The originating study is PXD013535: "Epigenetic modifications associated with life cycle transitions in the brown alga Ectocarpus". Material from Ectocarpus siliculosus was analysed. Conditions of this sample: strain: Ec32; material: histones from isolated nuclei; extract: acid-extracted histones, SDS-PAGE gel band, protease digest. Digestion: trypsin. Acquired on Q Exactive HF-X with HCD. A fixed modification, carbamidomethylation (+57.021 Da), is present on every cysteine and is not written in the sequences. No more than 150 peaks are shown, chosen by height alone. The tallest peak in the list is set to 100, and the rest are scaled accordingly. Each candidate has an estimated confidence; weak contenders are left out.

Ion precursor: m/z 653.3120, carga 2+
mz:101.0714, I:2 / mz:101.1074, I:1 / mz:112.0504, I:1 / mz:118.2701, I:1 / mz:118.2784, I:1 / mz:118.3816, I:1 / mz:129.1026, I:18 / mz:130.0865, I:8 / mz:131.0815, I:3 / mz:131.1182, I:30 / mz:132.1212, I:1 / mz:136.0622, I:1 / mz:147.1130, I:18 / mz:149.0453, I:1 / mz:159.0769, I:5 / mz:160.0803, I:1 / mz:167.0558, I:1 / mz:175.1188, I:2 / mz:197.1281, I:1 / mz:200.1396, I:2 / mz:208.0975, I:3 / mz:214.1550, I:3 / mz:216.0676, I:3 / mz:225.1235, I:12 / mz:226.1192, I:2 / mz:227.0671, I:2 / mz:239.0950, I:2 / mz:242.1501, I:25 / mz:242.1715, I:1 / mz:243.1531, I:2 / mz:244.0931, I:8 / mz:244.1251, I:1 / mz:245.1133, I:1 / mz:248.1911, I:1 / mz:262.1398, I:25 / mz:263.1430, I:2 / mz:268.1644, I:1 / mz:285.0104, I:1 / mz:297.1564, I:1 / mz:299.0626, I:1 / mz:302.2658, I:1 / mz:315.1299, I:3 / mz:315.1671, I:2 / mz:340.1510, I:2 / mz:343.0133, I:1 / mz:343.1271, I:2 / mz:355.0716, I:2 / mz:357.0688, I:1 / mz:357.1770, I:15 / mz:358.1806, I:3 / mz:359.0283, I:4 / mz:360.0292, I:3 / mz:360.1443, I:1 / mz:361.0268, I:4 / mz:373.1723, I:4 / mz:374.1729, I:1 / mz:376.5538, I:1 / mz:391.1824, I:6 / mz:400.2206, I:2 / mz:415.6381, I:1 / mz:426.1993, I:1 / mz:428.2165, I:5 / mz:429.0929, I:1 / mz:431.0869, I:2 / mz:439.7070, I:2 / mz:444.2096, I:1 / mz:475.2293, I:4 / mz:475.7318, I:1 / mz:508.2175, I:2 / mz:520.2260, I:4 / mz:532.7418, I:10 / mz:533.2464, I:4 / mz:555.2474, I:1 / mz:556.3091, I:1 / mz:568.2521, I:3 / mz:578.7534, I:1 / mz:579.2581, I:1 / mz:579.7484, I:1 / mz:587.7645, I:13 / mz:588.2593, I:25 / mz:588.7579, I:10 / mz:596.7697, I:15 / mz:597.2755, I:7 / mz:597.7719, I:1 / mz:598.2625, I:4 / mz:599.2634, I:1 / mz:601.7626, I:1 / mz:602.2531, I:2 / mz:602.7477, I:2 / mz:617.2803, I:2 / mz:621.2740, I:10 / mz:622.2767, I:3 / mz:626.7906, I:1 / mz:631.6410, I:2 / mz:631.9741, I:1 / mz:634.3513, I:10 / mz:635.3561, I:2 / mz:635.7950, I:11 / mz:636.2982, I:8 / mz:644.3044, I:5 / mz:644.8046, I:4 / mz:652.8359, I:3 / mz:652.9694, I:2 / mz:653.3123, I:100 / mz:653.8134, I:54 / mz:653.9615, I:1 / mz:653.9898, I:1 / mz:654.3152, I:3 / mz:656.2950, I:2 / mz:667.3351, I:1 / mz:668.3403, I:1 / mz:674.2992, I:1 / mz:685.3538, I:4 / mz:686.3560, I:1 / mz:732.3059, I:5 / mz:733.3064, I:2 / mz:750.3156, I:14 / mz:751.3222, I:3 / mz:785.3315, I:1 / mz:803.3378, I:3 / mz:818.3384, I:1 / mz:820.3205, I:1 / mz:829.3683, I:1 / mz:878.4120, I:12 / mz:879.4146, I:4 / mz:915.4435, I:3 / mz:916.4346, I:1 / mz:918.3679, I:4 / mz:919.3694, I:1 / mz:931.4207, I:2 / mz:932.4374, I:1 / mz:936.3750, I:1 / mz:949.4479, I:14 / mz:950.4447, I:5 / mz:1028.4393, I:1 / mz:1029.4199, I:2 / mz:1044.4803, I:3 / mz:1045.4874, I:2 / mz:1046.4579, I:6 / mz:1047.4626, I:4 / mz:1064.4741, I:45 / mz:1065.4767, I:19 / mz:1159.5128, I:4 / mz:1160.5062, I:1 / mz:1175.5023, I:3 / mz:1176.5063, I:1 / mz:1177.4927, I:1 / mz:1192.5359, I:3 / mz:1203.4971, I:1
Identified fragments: 101.0714: immonium Q, 101.1074: immonium K, 129.1026: y1-H2O, 130.0865: y1-NH3, 147.1130: y1, 200.1396: int AK, 214.1550: a2, 225.1235: b2-NH3, 242.1501: b2, 243.1531: b2+i, 244.0931: int QD, 245.1133: y2-NH3, 262.1398: y2, 263.1430: y2+i, 315.1299: int QDA, 315.1671: int DAK, 340.1510: b3-NH3, 357.1770: b3, 358.1806: b3+i, 373.1723: y3-H2O, 374.1729: y3-H2O+i, 391.1824: y3, 400.2206: a4, 428.2165: b4, 439.7070: y7^2, 444.2096: int DAKE, 475.2293: y8^2, 475.7318: y8^2+i, 520.2260: y4, 532.7418: y9^2, 533.2464: y9^2+i, 556.3091: b5, 587.7645: y10-H2O^2, 588.2593: y10-NH3^2, 588.7579: y10-NH3^2+i, 596.7697: y10^2, 597.2755: y10^2+i, 597.7719: y10^2+2i, 621.2740: y5, 622.2767: y5+i, 644.3044: precursor-H2O^2, 644.8046: precursor-H2O^2+i, 653.3123: precursor^2, 653.8134: precursor^2+i, 654.3152: precursor^2+2i, 667.3351: b6-H2O, 685.3538: b6, 686.3560: b6+i, 732.3059: y6-H2O, 733.3064: y6-H2O+i, 750.3156: y6, 751.3222: y6+i, 878.4120: y7, 879.4146: y7+i, 915.4435: b8, 949.4479: y8, 950.4447: y8+i, 1044.4803: b9, 1045.4874: b9+i, 1046.4579: y9-H2O, 1047.4626: y9-H2O+i, 1064.4741: y9, 1065.4767: y9+i, 1159.5128: b10, 1160.5062: b10+i, 1175.5023: y10-NH3, 1176.5063: y10-NH3+i, 1192.5359: y10
Call: LQDAKETEEDK
Reliability: almost certain
Molecular formula: C53H88N14O24; Precursor error: -0.1 ppm; Matched intensity: 77%; From protein: PDZ domain-containing protein (Esi_0082_0088, D8LTE7); Location: 184-194; Precursor neutral mass: 1304.609 Da; Residues the ladder does not order: none